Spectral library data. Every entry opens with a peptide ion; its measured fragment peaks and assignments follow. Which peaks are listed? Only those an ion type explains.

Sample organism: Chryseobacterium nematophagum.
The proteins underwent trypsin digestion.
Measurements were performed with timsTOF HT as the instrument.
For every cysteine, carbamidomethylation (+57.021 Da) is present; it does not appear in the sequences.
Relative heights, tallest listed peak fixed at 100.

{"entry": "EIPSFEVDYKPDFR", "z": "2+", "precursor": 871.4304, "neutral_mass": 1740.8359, "mass": [1741.84,1499.72,322.19,534.27,825.42,940.45,675.30,1315.64,461.20,1481.70,1039.52,1402.67,662.36,1420.66,1168.57,560.27,802.40,1402.66,917.43,703.33], "y": [100,78,6,6,5,4,4,3,3,3,3,2,2,2,1,1,1,1,1,1], "label": ["prec","y12","y2","y4","y6","y7","internal-PSFEVD","y10","internal-PSFE","y12-H2O","y8","y11","y5","b12","y9","internal-PSFEV","b7","b12-H2O","b8","b6"]}
Chance of being right: 0.99

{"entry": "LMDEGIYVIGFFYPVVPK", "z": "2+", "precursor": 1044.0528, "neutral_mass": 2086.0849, "mass": [1166.67,921.44,822.37,539.36,1053.57,1265.72,659.31,1843.91,849.48,546.23,1428.78,1091.52,489.21,244.16], "y": [100,85,72,65,63,54,51,44,41,34,25,24,17,15], "label": ["y10","b8","b7","y5","y9","y11","b6","b16","y7","b5","y12","b10","b4","y2"]}
Chance of being right: 0.99